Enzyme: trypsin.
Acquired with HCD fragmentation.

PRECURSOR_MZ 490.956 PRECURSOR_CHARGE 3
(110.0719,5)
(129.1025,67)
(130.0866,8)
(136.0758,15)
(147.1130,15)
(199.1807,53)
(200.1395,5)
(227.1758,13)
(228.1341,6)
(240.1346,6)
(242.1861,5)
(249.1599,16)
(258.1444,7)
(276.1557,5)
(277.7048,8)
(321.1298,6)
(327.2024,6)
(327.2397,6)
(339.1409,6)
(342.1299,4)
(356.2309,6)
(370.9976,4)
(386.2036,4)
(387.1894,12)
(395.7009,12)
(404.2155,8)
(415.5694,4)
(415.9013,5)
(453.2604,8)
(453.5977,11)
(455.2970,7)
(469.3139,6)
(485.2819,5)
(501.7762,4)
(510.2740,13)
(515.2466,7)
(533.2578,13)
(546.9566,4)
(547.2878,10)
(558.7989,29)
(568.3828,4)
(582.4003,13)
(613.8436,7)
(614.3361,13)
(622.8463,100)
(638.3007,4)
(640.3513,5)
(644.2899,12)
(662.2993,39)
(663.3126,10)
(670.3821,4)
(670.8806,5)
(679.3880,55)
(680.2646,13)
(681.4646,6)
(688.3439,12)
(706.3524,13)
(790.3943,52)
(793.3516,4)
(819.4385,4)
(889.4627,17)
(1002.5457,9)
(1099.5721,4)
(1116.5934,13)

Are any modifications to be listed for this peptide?
No reportable modification.

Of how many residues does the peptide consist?
It has 12 residues.

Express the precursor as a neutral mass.
Using (m/z − 1.00728) × 3, the mass is 1469.846 Da.

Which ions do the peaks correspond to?
147.1130 (y1+ +K) | 276.1557 (y2+ +E) | 404.2155 (y3+ +Q) | 533.2578 (y4+ +E) | 662.2993 (y5+ +E) | 790.3943 (y6+ +K) | 395.7009 (y6++) | 889.4627 (y7+ +V) | 1002.5457 (y8+ +L) | 501.7762 (y8++) | 1116.5934 (y9+ +N) | 558.7989 (y9++) | 622.8463 (y10++ +K) | 415.5694 (y10+++) | 679.3880 (y11++ +I) | 453.2604 (y11+++) | 227.1758 (b2+ +LI) | 469.3139 (b4+ +KN) | 582.4003 (b5+ +L) | 681.4646 (b6+ +V) | 129.1025 (y1-H2O+) | 130.0866 (y1-NH3+) | 258.1444 (y2-H2O+) | 386.2036 (y3-H2O+) | 387.1894 (y3-NH3+) | 515.2466 (y4-H2O+) | 644.2899 (y5-H2O+) | 1099.5721 (y9-NH3+) | 613.8436 (y10-H2O++) | 614.3361 (y10-NH3++) | 670.3821 (y11-H2O++) | 670.8806 (y11-NH3++) | 199.1807 (a2+) | 485.2819 (parent-NH3+++) | 200.1395 (internal NL-CO) | 228.1341 (internal NL) | 242.1861 (internal IK) | 327.2024 (internal NLV) | 356.2309 (internal IKN) | 455.2970 (internal KNLV) | 415.9013 (y10+++ isotope) | 453.5977 (y11+++ isotope)

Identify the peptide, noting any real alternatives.
LIKNLVKEEQEK (confidence 99%)